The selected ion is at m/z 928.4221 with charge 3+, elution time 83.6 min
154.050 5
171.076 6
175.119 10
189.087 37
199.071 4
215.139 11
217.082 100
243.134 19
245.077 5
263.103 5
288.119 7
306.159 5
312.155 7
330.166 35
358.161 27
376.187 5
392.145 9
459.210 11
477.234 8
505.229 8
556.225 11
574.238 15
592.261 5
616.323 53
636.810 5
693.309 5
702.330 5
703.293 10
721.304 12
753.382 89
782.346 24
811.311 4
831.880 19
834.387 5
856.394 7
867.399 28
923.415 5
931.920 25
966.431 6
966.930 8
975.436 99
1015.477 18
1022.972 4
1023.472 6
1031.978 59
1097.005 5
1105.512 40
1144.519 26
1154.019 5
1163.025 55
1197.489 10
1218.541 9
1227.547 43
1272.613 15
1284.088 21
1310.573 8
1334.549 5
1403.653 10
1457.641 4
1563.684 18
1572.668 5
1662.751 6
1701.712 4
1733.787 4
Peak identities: 175.12 is y1; 189.09 is a2; 199.07 is b2-H2O; 215.14 is EL-CO internal; 217.08 is b2; 243.13 is EL internal; 245.08 is ED internal; 263.10 is DF internal; 288.12 is SEA internal; 306.16 is y2; 312.16 is b3-H2O; 330.17 is b3; 358.16 is LED internal; 376.19 is DFL internal; 392.15 is EDF internal; 459.21 is b4; 477.23 is FLSE internal; 505.23 is LEDF internal; 556.23 is b5-H2O; 574.24 is b5; 616.32 is y5; 636.81 is y10(2+); 693.31 is a6; 702.33 is y11(2+); 703.29 is b6-H2O; 721.30 is b6; 753.38 is y6; 782.35 is y12(2+); 831.88 is y13(2+); 834.39 is b7; 856.39 is y21(3+); 867.40 is y14(2+); 923.42 is y15-NH3(2+); 931.92 is y15(2+); 966.43 is y16-H2O(2+); 966.93 is y16-NH3(2+); 975.44 is y16(2+); 1015.48 is y8; 1022.97 is y17-H2O(2+); 1023.47 is y17-NH3(2+); 1031.98 is y17(2+); 1097.01 is y18-NH3(2+); 1105.51 is y18(2+); 1144.52 is y9; 1154.02 is y19-H2O(2+); 1163.03 is y19(2+); 1218.54 is y20-H2O(2+); 1227.55 is y20(2+); 1272.61 is y10; 1284.09 is y21(2+); 1403.65 is y11; 1563.68 is y12; 1662.75 is y13; 1733.79 is y14
Proposed peptides:
1. SELEDFLSEAVC[Carbamidomethyl]MKEFDHPNVMR: very high, 99%
Mods: carbamidomethylation on C12
Monoisotopic mass: 2782.2401 Da
Mass error: +1.6 ppm
Explained intensity: 95%
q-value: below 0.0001
Taxon: Homo sapiens
Measured neutral mass: 2782.244 Da
Residues whose order the peaks leave open: S1-E2, F16-D17, P19-V21

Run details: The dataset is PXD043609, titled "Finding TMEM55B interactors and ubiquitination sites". The biological source of the sample is Homo sapiens. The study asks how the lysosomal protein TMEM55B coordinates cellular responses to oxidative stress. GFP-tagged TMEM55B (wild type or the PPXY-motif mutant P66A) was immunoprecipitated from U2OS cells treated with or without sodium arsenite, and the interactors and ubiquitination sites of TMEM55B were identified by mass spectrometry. Sample details: strain: U2OS; material: cells; genotype: overexpression of TMEM55B-GFP; extract: GFP immunoprecipitation, gel bands. The digest was prepared with trypsin. Instrument: Orbitrap Fusion Lumos, HCD.